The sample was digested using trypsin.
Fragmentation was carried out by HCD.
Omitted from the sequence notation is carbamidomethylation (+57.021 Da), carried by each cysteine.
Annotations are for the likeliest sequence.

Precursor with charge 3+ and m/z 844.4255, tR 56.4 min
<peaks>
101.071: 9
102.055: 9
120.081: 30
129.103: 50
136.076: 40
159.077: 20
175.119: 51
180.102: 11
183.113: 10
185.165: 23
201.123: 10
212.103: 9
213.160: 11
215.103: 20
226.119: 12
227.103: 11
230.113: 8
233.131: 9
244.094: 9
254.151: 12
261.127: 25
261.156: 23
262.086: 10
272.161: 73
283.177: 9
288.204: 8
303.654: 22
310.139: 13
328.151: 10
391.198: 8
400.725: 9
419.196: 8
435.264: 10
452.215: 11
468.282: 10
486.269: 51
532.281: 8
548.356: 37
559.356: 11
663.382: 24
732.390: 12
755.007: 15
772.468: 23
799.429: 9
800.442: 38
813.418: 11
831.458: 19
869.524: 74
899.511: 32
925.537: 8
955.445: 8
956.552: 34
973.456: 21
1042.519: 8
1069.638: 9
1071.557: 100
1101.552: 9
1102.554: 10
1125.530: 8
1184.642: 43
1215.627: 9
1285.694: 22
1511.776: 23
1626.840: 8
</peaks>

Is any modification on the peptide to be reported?
Yes. On the peptide: oxidation on M5 and oxidation on M8.

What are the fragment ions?
y1 (175.119); y2 (288.204); y4 (548.356); y5 (663.382); y6 (800.442); y6++ (400.725); y7 (899.511); y9 (1071.557); y10 (1184.642); y11 (1285.694); y13 (1511.776); y15++ (813.418); b2 (159.077); b3 (272.161); b5 (532.281); b3-H2O (254.151); b5-CH4SO (468.282); int(GGP) (212.103); int(DV) (215.103); int(PE) (227.103); int(LM[Oxidation]-CO) (233.131); int(LM[Oxidation]) (261.127); int(NM[Oxidation]) (262.086); int(PET-H2O) (310.139); int(PET) (328.151); imm E (102.055); imm F (120.081)

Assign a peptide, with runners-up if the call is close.
1. TGILM[Oxidation]LNM[Oxidation]GGPETLGDVHDFLLR [secure]